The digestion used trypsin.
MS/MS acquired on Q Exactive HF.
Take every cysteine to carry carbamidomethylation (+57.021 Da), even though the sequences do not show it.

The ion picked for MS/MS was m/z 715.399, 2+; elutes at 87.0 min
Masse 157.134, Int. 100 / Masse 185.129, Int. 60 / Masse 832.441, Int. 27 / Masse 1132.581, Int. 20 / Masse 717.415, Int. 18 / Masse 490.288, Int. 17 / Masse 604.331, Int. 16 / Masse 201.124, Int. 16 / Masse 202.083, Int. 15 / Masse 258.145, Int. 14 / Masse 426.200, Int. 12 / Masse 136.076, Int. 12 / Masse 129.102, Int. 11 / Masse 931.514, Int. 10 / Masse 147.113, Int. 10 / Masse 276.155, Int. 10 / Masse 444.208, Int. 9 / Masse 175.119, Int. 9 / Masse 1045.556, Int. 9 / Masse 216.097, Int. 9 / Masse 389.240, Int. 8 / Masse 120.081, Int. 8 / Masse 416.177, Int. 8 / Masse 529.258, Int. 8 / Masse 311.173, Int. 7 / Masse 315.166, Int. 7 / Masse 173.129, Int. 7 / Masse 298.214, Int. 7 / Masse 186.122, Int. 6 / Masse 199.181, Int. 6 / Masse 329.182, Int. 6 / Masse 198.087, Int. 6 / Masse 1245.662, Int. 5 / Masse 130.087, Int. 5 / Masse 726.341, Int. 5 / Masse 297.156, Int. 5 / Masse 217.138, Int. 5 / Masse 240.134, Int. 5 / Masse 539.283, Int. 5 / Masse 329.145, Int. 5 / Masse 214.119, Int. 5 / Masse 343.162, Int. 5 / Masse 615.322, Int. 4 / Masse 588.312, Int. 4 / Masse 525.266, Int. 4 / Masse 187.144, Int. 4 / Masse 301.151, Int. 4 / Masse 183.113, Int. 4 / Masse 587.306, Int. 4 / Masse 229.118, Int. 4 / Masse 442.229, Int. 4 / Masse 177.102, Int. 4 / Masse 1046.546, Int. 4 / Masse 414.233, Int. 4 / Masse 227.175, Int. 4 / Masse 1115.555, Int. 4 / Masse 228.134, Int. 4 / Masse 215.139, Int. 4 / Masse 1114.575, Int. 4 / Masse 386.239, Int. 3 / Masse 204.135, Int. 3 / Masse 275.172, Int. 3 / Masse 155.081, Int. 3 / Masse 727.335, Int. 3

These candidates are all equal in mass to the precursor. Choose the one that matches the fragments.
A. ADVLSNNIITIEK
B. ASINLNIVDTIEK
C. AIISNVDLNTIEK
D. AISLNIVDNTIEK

C, namely AIISNVDLNTIEK. b and y ions with a match: 4 for A, 5 for B, 13 for C and 9 for D.

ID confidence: 99%
What each peak is:
ion	m/z
y1-H2O+	129.102
y1-NH3+	130.087
y1+	147.113
a2+	157.134
internal IS-CO	173.129
internal IS-H2O	183.113
b2+	185.129
internal NV-CO	186.122
internal TI-CO	187.144
internal NT-H2O	198.087
internal II-CO	199.181
internal IS	201.124
internal SN	202.083
internal NV	214.119
internal TI	215.139
internal NT	216.097
internal II	227.175
internal LN	228.134
internal DL	229.118
y2-H2O+	258.145
y2+	276.155
internal ISN-H2O	297.156
b3+	298.214
internal SNV	301.151
internal LNT-H2O	311.173
internal ISN	315.166
internal NVD	329.145
internal LNT	329.182
internal DLN	343.162
y3+	389.240
internal ISNV	414.233
internal SNVD	416.177
internal NVDL	442.229
internal DLNT	444.208
y4+	490.288
y5-NH3+	587.306
y5+	604.331
y6+	717.415
y7+	832.441
y8+	931.514
y9+	1045.556
y10-H2O+	1114.575
y10-NH3+	1115.555
y10+	1132.581
y11+	1245.662